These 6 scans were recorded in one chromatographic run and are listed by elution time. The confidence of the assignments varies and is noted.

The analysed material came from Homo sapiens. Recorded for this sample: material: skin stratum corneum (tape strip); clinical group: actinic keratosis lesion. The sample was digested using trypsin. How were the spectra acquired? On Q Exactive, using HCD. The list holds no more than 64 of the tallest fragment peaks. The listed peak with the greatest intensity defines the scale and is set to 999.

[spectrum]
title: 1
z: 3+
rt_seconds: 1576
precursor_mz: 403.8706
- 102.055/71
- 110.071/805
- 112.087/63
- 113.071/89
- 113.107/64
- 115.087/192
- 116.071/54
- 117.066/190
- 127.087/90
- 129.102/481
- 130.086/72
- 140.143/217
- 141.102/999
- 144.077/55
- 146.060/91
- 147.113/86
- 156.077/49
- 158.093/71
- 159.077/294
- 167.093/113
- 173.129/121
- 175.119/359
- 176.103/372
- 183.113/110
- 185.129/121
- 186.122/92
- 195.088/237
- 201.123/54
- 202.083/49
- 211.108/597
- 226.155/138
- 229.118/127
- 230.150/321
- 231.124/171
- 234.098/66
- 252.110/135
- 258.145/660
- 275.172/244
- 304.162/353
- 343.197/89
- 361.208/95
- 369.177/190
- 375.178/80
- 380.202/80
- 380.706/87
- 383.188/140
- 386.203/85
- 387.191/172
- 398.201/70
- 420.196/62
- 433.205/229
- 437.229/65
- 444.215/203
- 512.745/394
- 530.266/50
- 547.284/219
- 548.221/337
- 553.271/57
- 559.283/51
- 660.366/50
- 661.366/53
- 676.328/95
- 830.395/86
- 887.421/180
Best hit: [Carbamidomethyl]-KHGGPKDEER
Confidence: 0.65
Competing matches: KH[Carbamidomethyl]GGPKDEER (0.05)
Fragment assignments, assuming the first:
m/z 175.12: y1
m/z 304.16: y2
m/z 433.21: y3
m/z 548.22: y4
m/z 676.33: y5
m/z 387.19: y6(2+)
m/z 830.40: y7
m/z 887.42: y8
m/z 444.22: y8(2+)
m/z 512.75: y9(2+)
m/z 186.12: b1
m/z 380.20: b3
m/z 437.23: b4
m/z 158.09: y1-NH3
m/z 420.20: b4-NH3
m/z 398.20: prec-NH3(3+)
m/z 252.11: int. HGG
m/z 102.06: imm(E)
m/z 110.07: imm(H)
m/z 112.09: imm(R-NH3)

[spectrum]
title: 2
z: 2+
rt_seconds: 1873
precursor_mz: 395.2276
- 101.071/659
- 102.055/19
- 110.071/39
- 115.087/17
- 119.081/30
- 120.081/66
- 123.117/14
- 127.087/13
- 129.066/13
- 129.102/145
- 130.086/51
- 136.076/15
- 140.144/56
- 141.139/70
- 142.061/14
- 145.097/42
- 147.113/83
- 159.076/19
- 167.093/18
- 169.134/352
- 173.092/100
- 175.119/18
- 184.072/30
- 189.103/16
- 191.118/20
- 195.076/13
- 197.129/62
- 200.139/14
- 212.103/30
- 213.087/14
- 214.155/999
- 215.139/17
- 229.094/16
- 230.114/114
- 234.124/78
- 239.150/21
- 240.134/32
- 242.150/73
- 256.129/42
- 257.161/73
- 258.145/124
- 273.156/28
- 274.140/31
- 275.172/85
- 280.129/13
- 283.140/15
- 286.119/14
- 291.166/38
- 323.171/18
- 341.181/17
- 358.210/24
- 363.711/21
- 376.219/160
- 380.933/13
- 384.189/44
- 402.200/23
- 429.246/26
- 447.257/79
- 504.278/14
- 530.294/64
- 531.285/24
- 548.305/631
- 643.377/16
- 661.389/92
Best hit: [Carbamidomethyl]-LATATGAK
Confidence: 0.70
Competing matches: none found
Fragment assignments:
m/z 147.11: y1
m/z 275.17: y3
m/z 376.22: y4
m/z 447.26: y5
m/z 548.31: y6
m/z 242.15: b2
m/z 129.10: y1-H2O
m/z 130.09: y1-NH3
m/z 200.14: y2-H2O
m/z 257.16: y3-H2O
m/z 258.15: y3-NH3
m/z 358.21: y4-H2O
m/z 429.25: y5-H2O
m/z 530.29: y6-H2O
m/z 214.16: a2
m/z 101.07: int. GA-CO
m/z 129.07: int. GA
m/z 145.10: int. AT-CO
m/z 159.08: int. TG
m/z 173.09: int. AT
m/z 212.10: int. ATG-H2O
m/z 230.11: int. ATG
m/z 256.13: int. TAT-H2O
m/z 274.14: int. TAT

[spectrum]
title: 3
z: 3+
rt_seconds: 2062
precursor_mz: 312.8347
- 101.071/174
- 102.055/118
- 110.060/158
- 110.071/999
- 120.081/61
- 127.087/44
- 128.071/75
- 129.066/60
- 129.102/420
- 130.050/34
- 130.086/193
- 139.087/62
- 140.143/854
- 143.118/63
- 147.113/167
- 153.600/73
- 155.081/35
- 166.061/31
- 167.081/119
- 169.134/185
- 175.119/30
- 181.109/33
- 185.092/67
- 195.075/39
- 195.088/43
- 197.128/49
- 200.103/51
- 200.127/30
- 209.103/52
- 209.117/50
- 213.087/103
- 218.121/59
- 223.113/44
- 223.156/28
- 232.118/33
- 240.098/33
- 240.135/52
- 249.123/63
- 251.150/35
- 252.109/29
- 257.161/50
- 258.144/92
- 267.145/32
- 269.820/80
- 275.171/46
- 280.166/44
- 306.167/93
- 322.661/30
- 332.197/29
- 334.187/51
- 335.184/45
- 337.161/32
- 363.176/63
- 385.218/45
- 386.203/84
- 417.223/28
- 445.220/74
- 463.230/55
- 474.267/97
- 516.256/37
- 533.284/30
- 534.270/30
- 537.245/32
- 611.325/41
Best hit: [Delta:H(2)C(2)]-EGIHAQQK
Confidence: 0.80
Competing matches: none found
Fragment assignments:
m/z 147.11: y1
m/z 275.17: y2
m/z 474.27: y4
m/z 611.33: y5
m/z 306.17: y5(2+)
m/z 213.09: b2
m/z 463.23: b4
m/z 232.12: b4(2+)
m/z 534.27: b5
m/z 129.10: y1-H2O
m/z 130.09: y1-NH3
m/z 257.16: y2-H2O
m/z 258.14: y2-NH3
m/z 385.22: y3-H2O
m/z 386.20: y3-NH3
m/z 195.08: b2-H2O
m/z 445.22: b4-H2O
m/z 223.11: b4-H2O(2+)
m/z 516.26: b5-H2O
m/z 322.66: b6-H2O(2+)
m/z 128.07: a1
m/z 185.09: a2
m/z 337.16: int. HAQ
m/z 101.07: imm(Q)
m/z 102.06: imm(E)
m/z 110.07: imm(H)

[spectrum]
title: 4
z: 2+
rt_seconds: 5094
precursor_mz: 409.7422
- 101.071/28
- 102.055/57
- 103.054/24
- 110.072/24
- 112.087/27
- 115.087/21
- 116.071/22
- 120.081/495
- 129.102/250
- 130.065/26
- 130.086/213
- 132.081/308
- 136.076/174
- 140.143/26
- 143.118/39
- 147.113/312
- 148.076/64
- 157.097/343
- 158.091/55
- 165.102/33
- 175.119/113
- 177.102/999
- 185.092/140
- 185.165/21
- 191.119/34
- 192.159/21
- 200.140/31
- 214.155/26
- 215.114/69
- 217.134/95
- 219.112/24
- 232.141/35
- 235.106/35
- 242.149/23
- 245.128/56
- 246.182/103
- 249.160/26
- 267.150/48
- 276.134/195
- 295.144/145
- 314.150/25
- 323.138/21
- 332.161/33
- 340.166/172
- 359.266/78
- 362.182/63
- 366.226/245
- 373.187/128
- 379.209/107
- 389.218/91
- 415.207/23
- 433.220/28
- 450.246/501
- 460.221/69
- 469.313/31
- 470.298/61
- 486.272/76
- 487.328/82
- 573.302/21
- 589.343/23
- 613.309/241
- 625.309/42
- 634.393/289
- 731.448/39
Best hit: SPFQIVK
Confidence: 0.99
Competing matches: none found
Chemical formula: C39H63N9O10
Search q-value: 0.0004
Protein: Arginase-1 (ARG1, P05089)
Termini: one end was not made by the enzyme
Fragment assignments:
m/z 147.11: y1
m/z 246.18: y2
m/z 359.27: y3
m/z 487.33: y4
m/z 634.39: y5
m/z 731.45: y6
m/z 366.23: y6(2+)
m/z 185.09: b2
m/z 332.16: b3
m/z 460.22: b4
m/z 573.30: b5
m/z 129.10: y1-H2O
m/z 130.09: y1-NH3
m/z 469.31: y4-H2O
m/z 470.30: y4-NH3
m/z 314.15: b3-H2O
m/z 157.10: a2
m/z 373.19: int. PFQ
m/z 389.22: int. FQI
m/z 486.27: int. PFQI
m/z 101.07: imm(Q)
m/z 120.08: imm(F)

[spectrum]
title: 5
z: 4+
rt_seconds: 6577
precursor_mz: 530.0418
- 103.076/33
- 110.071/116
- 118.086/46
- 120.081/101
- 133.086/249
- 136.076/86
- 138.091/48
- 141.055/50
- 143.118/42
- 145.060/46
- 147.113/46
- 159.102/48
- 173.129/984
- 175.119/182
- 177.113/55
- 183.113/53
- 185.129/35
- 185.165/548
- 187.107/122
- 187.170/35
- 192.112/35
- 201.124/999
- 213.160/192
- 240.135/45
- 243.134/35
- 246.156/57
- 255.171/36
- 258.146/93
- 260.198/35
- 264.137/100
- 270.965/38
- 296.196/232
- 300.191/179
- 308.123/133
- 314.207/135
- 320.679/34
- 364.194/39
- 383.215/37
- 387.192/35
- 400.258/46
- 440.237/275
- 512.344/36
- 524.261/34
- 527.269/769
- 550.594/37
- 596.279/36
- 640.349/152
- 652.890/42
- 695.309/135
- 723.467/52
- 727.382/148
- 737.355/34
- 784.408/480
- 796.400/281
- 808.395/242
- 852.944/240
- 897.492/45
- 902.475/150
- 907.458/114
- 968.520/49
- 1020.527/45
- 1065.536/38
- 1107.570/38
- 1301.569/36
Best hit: ISLVLGGDH[Carbamidomethyl]SLAIGSISGHAR
Confidence: 0.65
Competing matches: ISLVLGGD[Carbamidomethyl]HSLAIGSISGHAR (0.05)
Fragment assignments, assuming the first:
m/z 175.12: y1
m/z 246.16: y2
m/z 383.22: y3
m/z 192.11: y3(2+)
m/z 440.24: y4
m/z 527.27: y5
m/z 264.14: y5(2+)
m/z 640.35: y6
m/z 320.68: y6(2+)
m/z 727.38: y7
m/z 364.19: y7(2+)
m/z 243.13: y7(3+)
m/z 784.41: y8
m/z 897.49: y9
m/z 968.52: y10
m/z 796.40: y16(2+)
m/z 852.94: y17(2+)
m/z 902.48: y18(2+)
m/z 201.12: b2
m/z 314.21: b3
m/z 183.11: b2-H2O
m/z 296.20: b3-H2O
m/z 173.13: a2
m/z 145.06: int. GS
m/z 185.13: int. LA
m/z 185.17: int. LV-CO
m/z 213.16: int. LV
m/z 240.14: int. IGS-H2O
m/z 258.15: int. IGS
m/z 300.19: int. SLV
m/z 110.07: imm(H)

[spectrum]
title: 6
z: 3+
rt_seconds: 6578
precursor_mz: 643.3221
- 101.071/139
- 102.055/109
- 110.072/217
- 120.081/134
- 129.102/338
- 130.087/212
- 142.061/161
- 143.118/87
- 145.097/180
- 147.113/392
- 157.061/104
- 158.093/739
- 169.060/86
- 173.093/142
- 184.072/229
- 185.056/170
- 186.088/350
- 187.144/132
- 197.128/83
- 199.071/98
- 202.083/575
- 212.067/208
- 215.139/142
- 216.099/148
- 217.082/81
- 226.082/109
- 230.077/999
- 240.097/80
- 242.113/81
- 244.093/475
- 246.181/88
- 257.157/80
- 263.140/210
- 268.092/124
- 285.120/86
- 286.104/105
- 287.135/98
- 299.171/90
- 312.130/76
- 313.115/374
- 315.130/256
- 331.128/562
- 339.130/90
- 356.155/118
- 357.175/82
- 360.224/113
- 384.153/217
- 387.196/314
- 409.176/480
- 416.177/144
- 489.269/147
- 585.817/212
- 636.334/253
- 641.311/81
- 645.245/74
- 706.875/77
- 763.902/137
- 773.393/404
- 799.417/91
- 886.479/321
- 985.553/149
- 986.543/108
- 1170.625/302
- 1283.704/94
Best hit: [Carbamidomethyl]-GDTANEIGQVLHFENVK
Confidence: 0.75
Competing matches: none found
Fragment assignments:
m/z 147.11: y1
m/z 246.18: y2
m/z 360.22: y3
m/z 489.27: y4
m/z 636.33: y5
m/z 773.39: y6
m/z 387.20: y6(2+)
m/z 886.48: y7
m/z 985.55: y8
m/z 1170.63: y10
m/z 585.82: y10(2+)
m/z 1283.70: y11
m/z 706.88: y12(2+)
m/z 763.90: y13(2+)
m/z 799.42: y14(2+)
m/z 230.08: b2
m/z 331.13: b3
m/z 645.25: b6
m/z 129.10: y1-H2O
m/z 130.09: y1-NH3
m/z 212.07: b2-H2O
m/z 313.12: b3-H2O
m/z 384.15: b4-H2O
m/z 202.08: a2
m/z 145.10: int. TA-CO
m/z 158.09: int. AN-CO
m/z 173.09: int. TA
m/z 186.09: int. AN
m/z 199.07: int. DT-H2O
m/z 216.10: int. NE-CO
m/z 217.08: int. DT
m/z 226.08: int. NE-H2O
m/z 244.09: int. NE
m/z 287.14: int. TAN
m/z 299.17: int. IGQ
m/z 315.13: int. ANE
m/z 357.18: int. NEI
m/z 416.18: int. TANE
m/z 101.07: imm(Q)
m/z 102.06: imm(E)
m/z 110.07: imm(H)
m/z 120.08: imm(F)